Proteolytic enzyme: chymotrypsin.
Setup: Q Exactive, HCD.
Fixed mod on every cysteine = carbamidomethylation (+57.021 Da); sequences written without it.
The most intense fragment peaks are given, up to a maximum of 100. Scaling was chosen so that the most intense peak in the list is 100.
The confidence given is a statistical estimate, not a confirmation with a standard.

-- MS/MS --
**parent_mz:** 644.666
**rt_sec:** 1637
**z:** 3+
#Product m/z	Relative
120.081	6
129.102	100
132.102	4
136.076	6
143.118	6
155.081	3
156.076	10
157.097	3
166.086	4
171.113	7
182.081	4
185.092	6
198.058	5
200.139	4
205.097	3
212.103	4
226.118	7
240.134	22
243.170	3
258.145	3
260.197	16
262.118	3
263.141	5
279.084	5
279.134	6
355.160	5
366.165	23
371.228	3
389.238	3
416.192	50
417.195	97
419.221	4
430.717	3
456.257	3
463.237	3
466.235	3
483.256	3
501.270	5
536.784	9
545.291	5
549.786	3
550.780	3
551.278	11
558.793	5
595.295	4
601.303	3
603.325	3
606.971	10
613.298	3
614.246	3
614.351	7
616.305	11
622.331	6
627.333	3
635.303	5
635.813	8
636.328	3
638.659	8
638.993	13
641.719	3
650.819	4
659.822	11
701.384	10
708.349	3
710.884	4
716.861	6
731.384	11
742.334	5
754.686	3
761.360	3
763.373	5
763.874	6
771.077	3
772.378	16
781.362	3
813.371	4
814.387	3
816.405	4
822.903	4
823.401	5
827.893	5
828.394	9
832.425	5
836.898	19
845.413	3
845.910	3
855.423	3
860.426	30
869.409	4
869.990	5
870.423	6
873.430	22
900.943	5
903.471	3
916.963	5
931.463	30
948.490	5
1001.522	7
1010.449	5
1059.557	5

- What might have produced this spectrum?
  VAERFQEAKGDSPQEKL
Probability correct: 0.99

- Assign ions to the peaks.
  m/z 860.426: b7
m/z 931.463: b8
m/z 873.430: y8
m/z 836.898: b15++
m/z 260.197: y2
m/z 772.378: b14++
m/z 638.993: p-NH3+++
m/z 659.822: b12++
m/z 616.305: b11++
m/z 731.384: b6
m/z 701.384: y6
m/z 536.784: y10++
m/z 638.659: p-H2O+++
m/z 1001.522: y9
m/z 614.351: y5
m/z 171.113: b2
m/z 143.118: a2
m/z 763.874: b14-H2O++ isotope
m/z 120.081: imm F
m/z 558.793: b10++
m/z 832.425: a7
m/z 501.270: y9++
m/z 916.963: y16++
m/z 355.160: int PQE
m/z 763.373: b14-H2O++
m/z 900.943: b16++
m/z 1059.557: b9
m/z 827.893: b15-H2O++
m/z 650.819: b12-H2O++
m/z 132.102: y1
m/z 816.405: y7
m/z 389.238: y3
m/z 483.256: int PQEK
m/z 708.349: b13++
m/z 903.471: a8
m/z 243.170: y2-NH3
m/z 456.257: b4
m/z 549.786: b10-H2O++
m/z 371.228: y3-H2O
m/z 855.423: y8-H2O
m/z 603.325: b5
m/z 466.235: b8++
m/z 601.303: y11++
m/z 430.717: b7++

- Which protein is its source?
  Transcription factor A, mitochondrial (TFAM, Q00059), residues 166 to 182.

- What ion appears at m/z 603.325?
  m/z 603.325 corresponds to b5, i.e. the first 5 residues (VAERF), charge 1+.

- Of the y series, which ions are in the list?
  y1, y2, y3, y5, y6, y7, y8, y9, y10, y11 and y16.